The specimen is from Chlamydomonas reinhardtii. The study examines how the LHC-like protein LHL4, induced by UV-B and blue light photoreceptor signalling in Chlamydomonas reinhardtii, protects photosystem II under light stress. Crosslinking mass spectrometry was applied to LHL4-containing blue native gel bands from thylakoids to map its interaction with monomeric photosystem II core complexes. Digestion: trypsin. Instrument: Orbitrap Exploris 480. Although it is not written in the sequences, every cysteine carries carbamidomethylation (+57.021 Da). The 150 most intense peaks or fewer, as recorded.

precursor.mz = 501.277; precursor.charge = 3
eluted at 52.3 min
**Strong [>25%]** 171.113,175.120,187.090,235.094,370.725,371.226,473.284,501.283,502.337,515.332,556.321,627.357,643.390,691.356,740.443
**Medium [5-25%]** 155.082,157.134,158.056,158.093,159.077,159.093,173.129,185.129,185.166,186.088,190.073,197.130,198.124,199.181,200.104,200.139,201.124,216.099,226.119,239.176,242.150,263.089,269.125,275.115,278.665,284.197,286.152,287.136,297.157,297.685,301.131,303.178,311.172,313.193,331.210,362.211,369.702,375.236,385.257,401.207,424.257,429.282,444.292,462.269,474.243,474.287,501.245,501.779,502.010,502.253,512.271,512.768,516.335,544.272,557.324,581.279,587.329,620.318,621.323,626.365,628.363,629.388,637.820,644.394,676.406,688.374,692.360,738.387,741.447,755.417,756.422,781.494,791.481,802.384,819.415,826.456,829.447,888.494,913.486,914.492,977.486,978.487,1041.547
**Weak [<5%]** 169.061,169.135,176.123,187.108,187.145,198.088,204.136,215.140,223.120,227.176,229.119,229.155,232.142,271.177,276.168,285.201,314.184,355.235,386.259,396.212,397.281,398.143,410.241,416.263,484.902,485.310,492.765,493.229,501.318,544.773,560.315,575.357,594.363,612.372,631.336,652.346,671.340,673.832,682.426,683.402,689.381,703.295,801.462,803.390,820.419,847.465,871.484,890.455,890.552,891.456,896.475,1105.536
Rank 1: VALIQSAQAM(ox)GIQR (near certain, 99%)
Molecular formula: C63H112N20O20S
Theoretical neutral mass: 1500.8082 Da
Share of listed intensity explained: 33%
Bonds covered: 12 of 13
Source protein: NmrA-like domain-containing protein (CHLRE_02g142146v5, A8JDK2)
Peak labels:
y1-NH3 158.09
b2 171.11
y1 175.12
y1 13C 176.12
internal-QSA-H2O 269.13
b3 284.20
b3 13C 285.20
y2-NH3 286.15
internal-QSA 287.14
y2 303.18
internal-LIQ 355.24
b4 397.28
y3 416.26
y4 473.28
y4 13C 474.29
y10-H2O(2+) 544.27
y10-H2O(2+) 13C 544.77
y5-CH4SO 556.32
y5-CH4SO 13C 557.32
b6-H2O 594.36
b6 612.37
y5 620.32
y5 13C 621.32
y6-CH4SO 627.36
y6-CH4SO 13C 628.36
b7 683.40
y6 691.36
y6 13C 692.36
y7-CH4SO 755.42
y7-CH4SO 13C 756.42
y7-NH3 802.38
y7-NH3 13C 803.39
y7 819.42
y7 13C 820.42
y8-CH4SO 826.46
y8 890.46
y8 13C 891.46
y9-CH4SO 913.49
y9-CH4SO 13C 914.49
y9 977.49
y9 13C 978.49
y10-CH4SO 1041.55
y10 1105.54
Probable second peptide in the scan: MMPQALVGR (2+), giving y2 232.14, b2 263.09, y3 331.21, y4 444.29, y5 515.33, y6 643.39, y7 740.44, y8 871.48